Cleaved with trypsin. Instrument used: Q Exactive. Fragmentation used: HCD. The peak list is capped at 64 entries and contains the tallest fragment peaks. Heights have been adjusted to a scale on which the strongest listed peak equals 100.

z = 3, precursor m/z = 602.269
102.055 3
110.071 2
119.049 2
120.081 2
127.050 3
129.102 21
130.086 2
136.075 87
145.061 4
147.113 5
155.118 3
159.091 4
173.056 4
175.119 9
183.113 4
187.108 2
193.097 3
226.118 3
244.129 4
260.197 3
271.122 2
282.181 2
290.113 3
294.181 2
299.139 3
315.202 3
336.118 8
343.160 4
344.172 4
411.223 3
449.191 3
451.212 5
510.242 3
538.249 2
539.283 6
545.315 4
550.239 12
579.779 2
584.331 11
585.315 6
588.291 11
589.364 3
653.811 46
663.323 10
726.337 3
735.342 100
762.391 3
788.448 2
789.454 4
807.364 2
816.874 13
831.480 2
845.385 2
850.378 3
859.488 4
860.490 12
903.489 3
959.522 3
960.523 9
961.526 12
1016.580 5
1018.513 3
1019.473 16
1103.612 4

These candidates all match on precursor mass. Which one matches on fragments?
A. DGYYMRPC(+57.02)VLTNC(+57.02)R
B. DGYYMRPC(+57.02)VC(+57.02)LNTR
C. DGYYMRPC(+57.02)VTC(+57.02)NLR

Chosen: A (DGYYMRPC(+57.02)VLTNC(+57.02)R). The number of matched b and y ions is 14 for A, 12 for B and 12 for C.

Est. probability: 99%
Labelled peaks:
* 136.075 = Imm-Y
* 145.061 = a_2
* 173.056 = b_2
* 175.119 = y_1
* 336.118 = b_3
* 449.191 = y_3
* 451.212 = internal-YMR
* 510.242 = y_8 2+
* 550.239 = y_4
* 579.779 = y_9-NH3 2+
* 588.291 = y_9 2+
* 653.811 = y_10 2+
* 663.323 = y_5
* 726.337 = y_11-H2O 2+
* 735.342 = y_11 2+
* 762.391 = y_6
* 816.874 = y_12 2+
* 845.385 = y_13 2+
* 1019.473 = y_8